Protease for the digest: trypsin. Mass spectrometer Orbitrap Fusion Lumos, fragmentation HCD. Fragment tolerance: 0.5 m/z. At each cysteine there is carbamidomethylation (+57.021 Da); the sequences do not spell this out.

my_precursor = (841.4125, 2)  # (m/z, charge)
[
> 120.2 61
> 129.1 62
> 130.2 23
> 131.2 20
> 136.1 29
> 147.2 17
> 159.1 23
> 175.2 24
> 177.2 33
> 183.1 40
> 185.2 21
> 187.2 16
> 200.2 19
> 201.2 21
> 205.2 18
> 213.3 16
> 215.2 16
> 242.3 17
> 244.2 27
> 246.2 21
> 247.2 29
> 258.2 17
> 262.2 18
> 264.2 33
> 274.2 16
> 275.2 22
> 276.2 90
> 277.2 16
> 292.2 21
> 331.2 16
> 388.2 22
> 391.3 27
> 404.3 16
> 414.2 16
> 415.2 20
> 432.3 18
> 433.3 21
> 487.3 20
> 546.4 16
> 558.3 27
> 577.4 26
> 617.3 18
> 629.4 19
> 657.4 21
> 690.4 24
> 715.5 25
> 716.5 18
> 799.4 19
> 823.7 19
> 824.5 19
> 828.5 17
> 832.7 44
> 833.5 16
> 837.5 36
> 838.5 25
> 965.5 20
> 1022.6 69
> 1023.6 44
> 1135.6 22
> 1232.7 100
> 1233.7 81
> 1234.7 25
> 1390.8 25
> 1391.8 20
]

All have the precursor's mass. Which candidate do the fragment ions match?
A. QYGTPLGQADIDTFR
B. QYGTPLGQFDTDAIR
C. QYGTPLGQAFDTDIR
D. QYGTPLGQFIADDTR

Answer: D (QYGTPLGQFIADDTR).

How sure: 0.99
Identified fragments: 175.2 (y1), 276.2 (y2), 391.3 (y3), 577.4 (y5), 690.4 (y6), 837.5 (y7), 965.5 (y8), 1022.6 (y9), 1135.6 (y10), 1232.7 (y11), 1390.8 (y13), 292.2 (b2), 274.2 (b2-H2O), 275.2 (b2-NH3), 331.2 (b3-H2O), 432.3 (b4-H2O), 433.3 (b4-NH3), 828.5 (b8-NH3), 264.2 (a2), 832.7 (parent-H2O++), 120.2 (imm F), 136.1 (imm Y), 838.5 (y7 13C), 1023.6 (y9 13C), 1233.7 (y11 13C), 1391.8 (y13 13C)